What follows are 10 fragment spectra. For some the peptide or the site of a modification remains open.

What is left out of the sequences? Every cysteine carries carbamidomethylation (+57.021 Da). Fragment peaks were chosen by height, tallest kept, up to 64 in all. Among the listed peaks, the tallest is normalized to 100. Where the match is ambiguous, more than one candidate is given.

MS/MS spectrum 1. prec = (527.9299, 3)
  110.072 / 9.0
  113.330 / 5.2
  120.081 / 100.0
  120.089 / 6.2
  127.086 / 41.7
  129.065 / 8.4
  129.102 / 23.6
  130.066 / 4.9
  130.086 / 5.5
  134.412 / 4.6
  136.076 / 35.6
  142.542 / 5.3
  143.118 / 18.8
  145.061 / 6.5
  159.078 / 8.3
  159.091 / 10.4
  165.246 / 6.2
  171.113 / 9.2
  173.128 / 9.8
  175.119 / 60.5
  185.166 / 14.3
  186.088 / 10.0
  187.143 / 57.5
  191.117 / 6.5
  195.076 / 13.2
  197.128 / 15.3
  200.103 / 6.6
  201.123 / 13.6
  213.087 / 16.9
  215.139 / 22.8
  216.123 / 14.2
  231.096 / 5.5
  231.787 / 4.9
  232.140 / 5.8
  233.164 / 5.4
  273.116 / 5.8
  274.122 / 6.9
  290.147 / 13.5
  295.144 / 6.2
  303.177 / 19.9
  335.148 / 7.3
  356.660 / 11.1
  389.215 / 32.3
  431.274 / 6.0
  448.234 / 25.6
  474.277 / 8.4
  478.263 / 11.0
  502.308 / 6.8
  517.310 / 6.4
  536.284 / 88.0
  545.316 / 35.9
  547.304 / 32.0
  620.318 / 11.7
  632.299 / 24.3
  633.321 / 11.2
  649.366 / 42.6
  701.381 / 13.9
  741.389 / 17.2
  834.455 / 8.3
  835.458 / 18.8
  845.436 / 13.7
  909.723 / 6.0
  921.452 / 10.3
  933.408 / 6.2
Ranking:
#1 TLETDTSGQLFVDR [99%]
Ion assignments: imm F 120.081 | internal SG 145.061 | y1 175.119 | internal GQ 186.088 | a2 187.143 | b2-H2O 197.128 | internal ET-H2O 213.087 | b2 215.139 | internal ET 231.096 | y2-NH3 273.116 | y2 290.147 | y3 389.215 | y4 536.284 | y5 649.366 | y7 834.455 | b9 933.408

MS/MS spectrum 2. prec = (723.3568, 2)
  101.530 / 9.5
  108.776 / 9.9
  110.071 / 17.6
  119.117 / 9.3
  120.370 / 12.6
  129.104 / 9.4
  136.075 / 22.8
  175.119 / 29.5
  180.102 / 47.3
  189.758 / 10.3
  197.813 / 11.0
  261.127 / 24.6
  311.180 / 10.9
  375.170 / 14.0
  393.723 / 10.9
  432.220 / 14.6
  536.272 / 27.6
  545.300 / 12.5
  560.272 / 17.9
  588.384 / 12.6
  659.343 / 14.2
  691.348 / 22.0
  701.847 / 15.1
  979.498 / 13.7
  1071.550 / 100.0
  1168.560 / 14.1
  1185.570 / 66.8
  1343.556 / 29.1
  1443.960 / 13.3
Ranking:
#1 IM[Oxidation]NPTNDVLEQR [90%]
Ion assignments: y1 175.119 | b2 261.127 | b3 375.170 | y3 432.220 | y9++ 536.272 | y4 545.300 | y9 1071.550 | y10-NH3 1168.560 | y10 1185.570

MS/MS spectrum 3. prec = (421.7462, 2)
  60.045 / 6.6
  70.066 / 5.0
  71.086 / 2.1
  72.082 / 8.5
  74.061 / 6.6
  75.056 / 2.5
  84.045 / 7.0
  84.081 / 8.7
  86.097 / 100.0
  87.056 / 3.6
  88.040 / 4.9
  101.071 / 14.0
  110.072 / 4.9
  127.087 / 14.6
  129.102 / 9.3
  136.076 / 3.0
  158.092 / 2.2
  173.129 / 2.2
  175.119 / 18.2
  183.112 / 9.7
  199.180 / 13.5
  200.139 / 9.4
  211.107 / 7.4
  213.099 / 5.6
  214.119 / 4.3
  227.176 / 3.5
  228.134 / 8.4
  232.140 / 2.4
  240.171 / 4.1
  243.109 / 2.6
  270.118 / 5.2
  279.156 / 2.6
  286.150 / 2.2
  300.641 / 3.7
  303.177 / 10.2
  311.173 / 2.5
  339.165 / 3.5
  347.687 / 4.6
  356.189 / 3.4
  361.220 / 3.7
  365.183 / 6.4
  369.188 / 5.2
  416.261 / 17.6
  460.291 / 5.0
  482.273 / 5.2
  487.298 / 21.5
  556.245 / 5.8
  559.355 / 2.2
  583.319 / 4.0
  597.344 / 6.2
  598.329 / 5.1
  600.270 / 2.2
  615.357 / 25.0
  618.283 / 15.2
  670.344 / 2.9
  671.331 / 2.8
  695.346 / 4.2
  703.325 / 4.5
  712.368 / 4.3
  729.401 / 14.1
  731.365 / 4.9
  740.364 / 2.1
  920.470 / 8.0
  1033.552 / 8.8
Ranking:
#1 LNQALQR [50%]
#2 LNQAIQR [50%]
Mass alone cannot separate the I and L versions.
Ion assignments (top candidate): imm Q-NH3 84.045 | imm L/I 86.097 | imm N 87.056 | imm Q 101.071 | y1-NH3 158.092 | y1 175.119 | a2 200.139 | b2-NH3 211.107 | b2 228.134 | internal NQ 243.109 | y2-NH3 286.150 | y2 303.177 | b3-NH3 339.165 | b3 356.189 | y3 416.261 | y4 487.298 | y5-NH3 598.329 | y5 615.357 | y6-NH3 712.368 | y6 729.401

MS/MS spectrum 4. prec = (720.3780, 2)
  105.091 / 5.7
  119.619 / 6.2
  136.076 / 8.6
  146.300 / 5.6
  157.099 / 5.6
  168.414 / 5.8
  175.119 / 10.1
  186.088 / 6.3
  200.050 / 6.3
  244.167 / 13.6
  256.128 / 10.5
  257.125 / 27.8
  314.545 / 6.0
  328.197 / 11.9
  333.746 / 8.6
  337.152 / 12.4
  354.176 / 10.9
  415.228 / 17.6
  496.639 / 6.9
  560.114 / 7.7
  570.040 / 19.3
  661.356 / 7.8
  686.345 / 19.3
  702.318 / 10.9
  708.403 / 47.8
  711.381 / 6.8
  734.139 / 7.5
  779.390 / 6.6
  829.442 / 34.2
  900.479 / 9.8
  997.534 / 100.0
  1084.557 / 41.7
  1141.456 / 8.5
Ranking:
#1 VGAGASPAPASTSAAPK [90%]
Ion assignments: b2 157.099 | internal GAG 186.088 | y2 244.167 | internal ASP 256.128 | internal GAGA 257.125 | y9++ 415.228 | y7 661.356 | parent-H2O++ 711.381 | y9 829.442 | y10 900.479 | y11 997.534 | y12 1084.557

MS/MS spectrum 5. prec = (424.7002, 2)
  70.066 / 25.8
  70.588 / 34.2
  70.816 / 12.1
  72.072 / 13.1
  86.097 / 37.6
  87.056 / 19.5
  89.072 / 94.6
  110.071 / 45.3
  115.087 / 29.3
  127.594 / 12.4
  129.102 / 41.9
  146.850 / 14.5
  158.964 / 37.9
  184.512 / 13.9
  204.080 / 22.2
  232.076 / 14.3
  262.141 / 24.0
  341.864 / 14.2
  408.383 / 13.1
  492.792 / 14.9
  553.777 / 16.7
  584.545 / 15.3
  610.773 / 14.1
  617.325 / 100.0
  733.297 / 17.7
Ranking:
#1 ACGANLDK [80%]
Ion assignments: imm L/I 86.097 | imm N 87.056 | y1-H2O 129.102 | a2 204.080 | b2 232.076 | y2 262.141 | y6 617.325

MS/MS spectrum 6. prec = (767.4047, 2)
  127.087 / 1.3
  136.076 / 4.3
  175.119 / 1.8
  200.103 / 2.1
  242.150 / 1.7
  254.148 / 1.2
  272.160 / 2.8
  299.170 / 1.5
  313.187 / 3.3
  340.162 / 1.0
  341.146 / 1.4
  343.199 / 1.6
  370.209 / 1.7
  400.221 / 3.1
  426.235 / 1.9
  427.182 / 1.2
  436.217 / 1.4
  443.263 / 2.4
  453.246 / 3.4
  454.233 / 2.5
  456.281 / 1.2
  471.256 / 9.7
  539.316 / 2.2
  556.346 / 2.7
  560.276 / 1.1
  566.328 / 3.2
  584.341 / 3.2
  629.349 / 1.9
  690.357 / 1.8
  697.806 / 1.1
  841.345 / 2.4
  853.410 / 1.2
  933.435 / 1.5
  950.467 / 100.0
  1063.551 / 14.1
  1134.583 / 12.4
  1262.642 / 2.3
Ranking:
#1 TGIQALPYGQTSAAR [99%]
Ion assignments: imm Y 136.076 | y1 175.119 | internal QA 200.103 | internal IQ 242.150 | b3-H2O 254.148 | b3 272.160 | internal GIQ 299.170 | internal IQA 313.187 | internal GIQA 370.209 | b4 400.221 | a5 443.263 | b5-H2O 453.246 | b5-NH3 454.233 | b5 471.256 | a6 556.346 | b6-H2O 566.328 | b6 584.341 | y7 690.357 | y8 853.410 | y9-NH3 933.435 | y9 950.467 | y10 1063.551 | y11 1134.583 | y12 1262.642

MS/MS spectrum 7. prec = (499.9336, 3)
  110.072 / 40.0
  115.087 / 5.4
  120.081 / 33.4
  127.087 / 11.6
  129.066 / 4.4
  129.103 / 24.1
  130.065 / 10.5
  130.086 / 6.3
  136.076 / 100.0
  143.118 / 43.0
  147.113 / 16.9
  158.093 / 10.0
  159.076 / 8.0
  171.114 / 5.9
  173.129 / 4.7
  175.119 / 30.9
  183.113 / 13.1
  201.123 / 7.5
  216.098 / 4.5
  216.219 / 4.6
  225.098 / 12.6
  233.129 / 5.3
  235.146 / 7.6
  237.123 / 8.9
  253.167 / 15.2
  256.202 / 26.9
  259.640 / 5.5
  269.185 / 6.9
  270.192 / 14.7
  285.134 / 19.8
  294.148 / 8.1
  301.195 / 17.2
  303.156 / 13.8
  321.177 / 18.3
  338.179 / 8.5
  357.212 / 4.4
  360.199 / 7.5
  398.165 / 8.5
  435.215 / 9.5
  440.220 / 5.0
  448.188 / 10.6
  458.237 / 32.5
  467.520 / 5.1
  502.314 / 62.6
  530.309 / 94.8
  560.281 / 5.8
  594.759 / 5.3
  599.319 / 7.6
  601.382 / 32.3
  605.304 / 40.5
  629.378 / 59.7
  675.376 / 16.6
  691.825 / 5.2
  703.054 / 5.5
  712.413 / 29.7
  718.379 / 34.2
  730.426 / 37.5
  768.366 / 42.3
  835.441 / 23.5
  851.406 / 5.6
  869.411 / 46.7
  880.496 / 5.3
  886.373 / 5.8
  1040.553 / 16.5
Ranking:
#1 IRPYVTYFHSSK [99%]
Ion assignments: imm H 110.072 | imm F 120.081 | b2-NH3++ 127.087 | y1-H2O 129.103 | y1-NH3 130.086 | imm Y 136.076 | y1 147.113 | internal VT-CO 173.129 | b3-H2O++ 175.119 | internal VT-H2O 183.113 | internal VT 201.123 | internal HS 225.098 | b2-NH3 253.167 | b2 270.192 | internal FH 285.134 | y5-H2O++ 294.148 | y5++ 303.156 | y3 321.177 | y7++ 435.215 | y4-H2O 440.220 | y4 458.237 | a4 502.314 | b4 530.309 | a5 601.382 | y5 605.304 | b5 629.378 | b6-H2O 712.413 | b6 730.426 | y6 768.366 | y7-H2O 851.406 | y7 869.411 | b8 1040.553

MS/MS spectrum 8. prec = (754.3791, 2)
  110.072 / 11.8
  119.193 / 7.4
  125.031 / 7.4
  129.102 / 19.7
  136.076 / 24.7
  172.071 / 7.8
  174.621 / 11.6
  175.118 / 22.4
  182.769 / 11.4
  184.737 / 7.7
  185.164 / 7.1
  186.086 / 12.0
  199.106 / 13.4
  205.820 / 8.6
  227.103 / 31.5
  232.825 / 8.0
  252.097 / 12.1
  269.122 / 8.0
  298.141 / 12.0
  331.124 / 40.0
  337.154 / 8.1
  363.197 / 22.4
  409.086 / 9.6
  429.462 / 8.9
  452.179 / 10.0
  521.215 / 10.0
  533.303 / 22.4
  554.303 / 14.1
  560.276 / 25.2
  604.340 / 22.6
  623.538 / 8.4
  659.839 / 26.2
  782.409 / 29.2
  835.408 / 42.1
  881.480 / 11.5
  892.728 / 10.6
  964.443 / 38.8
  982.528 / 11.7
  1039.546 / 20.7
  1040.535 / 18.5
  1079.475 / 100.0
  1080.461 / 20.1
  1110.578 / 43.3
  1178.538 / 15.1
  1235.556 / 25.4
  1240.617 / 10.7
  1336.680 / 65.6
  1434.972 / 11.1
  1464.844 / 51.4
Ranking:
#1 GNPEAGTVLDEHIR [99%]
Ion assignments: imm H 110.072 | b2 172.071 | y1 175.118 | b3-NH3 252.097 | b3 269.122 | internal PEA 298.141 | b5-NH3 452.179 | y4 554.303 | y12-H2O++ 659.839 | y6 782.409 | y7 881.480 | y8 982.528 | y9 1039.546 | y10 1110.578 | y12 1336.680

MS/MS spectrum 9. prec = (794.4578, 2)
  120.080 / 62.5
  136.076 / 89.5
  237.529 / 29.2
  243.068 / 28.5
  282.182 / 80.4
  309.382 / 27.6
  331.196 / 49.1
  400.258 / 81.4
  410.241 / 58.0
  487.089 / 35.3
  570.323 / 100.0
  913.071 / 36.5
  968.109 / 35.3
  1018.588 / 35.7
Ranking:
#1 IPAIQVEPAVPAAPSK [60%]
Ion assignments: b3 282.182 | y3 331.196 | y9-H2O++ 410.241 | y6 570.323 | b10 1018.588

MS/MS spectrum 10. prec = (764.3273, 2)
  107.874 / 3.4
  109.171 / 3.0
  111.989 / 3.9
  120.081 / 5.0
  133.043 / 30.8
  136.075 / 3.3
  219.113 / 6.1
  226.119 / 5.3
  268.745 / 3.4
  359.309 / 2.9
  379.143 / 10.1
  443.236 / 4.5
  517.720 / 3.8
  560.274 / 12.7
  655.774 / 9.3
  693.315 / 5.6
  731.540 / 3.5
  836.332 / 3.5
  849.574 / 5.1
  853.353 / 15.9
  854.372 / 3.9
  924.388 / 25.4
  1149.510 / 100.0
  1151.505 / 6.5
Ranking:
#1 AFCPQACYSGGPGR [90%]
Ion assignments: imm F 120.081 | imm C(cam) 133.043 | imm Y 136.075 | b2 219.113 | internal PQ 226.119 | b3 379.143 | y5 443.236 | y8-NH3 836.332 | y11 1149.510

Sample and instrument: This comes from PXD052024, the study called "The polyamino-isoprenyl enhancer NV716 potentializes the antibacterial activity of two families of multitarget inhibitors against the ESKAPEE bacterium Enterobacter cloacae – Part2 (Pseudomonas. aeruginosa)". Species sampled: Pseudomonas aeruginosa BWHPSA046. The proteins underwent trypsin digestion. Acquisition was done on Q Exactive Plus. Where isotope peaks gave a fragment's charge, it was converted to its singly charged m/z.